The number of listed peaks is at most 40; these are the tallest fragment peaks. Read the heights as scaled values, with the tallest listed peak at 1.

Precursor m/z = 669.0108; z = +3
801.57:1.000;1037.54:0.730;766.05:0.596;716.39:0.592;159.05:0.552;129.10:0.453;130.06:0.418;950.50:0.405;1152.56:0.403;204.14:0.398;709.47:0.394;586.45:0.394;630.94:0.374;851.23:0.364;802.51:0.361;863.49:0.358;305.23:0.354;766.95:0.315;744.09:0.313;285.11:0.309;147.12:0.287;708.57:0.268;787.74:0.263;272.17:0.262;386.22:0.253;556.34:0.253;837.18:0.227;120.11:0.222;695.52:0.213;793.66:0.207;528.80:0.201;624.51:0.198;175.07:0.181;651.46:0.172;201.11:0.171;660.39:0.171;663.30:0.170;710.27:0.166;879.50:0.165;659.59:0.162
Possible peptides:
1. DIRPEC[Carbamidomethyl]REDFVLAVTGK [secure]
Mods: carbamidomethylation on C6
Elemental formula: C86H141N25O28S
Calculated monoisotopic mass: 2004.0099 Da
Precursor mass error: +0.4 ppm
Matched intensity: 44%
Backbone bonds with an ion: 10 of 16
Source protein: Nuclear factor 1 C-type (Nfic, P70255)
Residues: 83-99
Taxon: Mus musculus
Order taken from the database: I2-E8
Peak identities: {"b13^2": 801.57, "b12^2": 766.05, "y1-H2O": 129.10, "y2": 204.14, "b11^2": 709.47, "b9^2": 586.45, "y16^3": 630.94, "b14^2": 851.23, "y3": 305.23, "y1": 147.12, "b6^2 or y4-H2O": 386.22, "imm. F": 120.11, "b8^2": 528.80, "a2": 201.11, "precursor-H2O^3": 663.30, "b10^2": 659.59}

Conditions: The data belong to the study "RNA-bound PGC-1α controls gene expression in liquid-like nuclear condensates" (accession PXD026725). The sample comes from Mus musculus. The protein sample was treated with trypsin for digestion. MS2 resolution: low (0.5 m/z tolerance).